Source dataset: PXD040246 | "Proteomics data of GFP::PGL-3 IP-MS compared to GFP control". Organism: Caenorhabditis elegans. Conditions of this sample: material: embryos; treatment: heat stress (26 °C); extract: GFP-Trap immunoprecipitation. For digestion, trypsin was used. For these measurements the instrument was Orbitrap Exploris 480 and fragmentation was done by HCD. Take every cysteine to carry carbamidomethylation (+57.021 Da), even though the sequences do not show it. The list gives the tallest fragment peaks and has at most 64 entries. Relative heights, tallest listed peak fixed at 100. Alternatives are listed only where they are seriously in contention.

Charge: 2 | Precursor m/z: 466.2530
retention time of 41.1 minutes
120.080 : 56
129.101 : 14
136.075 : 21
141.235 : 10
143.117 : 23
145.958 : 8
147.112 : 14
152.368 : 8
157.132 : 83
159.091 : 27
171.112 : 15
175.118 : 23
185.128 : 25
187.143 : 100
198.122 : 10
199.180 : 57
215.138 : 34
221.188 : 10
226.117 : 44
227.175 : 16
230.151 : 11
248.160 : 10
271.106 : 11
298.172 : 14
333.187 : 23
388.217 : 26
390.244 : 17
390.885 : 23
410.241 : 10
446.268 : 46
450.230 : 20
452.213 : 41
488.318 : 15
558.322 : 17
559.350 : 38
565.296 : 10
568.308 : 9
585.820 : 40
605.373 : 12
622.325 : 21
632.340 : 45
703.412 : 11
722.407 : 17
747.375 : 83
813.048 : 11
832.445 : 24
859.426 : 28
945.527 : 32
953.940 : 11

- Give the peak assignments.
  175.118 (y1+ +R), 333.187 (y3+ +AS), 446.268 (y4+ +L), 747.375 (y6+ +DW), 185.128 (b2+ +AL), 157.132 (a2+), 159.091 (Imm-W)

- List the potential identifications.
  ALDWLASR
Confidence: high, 98%

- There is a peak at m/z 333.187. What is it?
  What appears at m/z 333.187 is y3+, namely the last 3 residues (ASR), charge 1+.

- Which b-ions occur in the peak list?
  b2.

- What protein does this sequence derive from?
  GTP exchange factor for ARFs 1 (grp-1, P34512), residues 78 to 85; the same sequence is also encoded elsewhere (other genes: 1).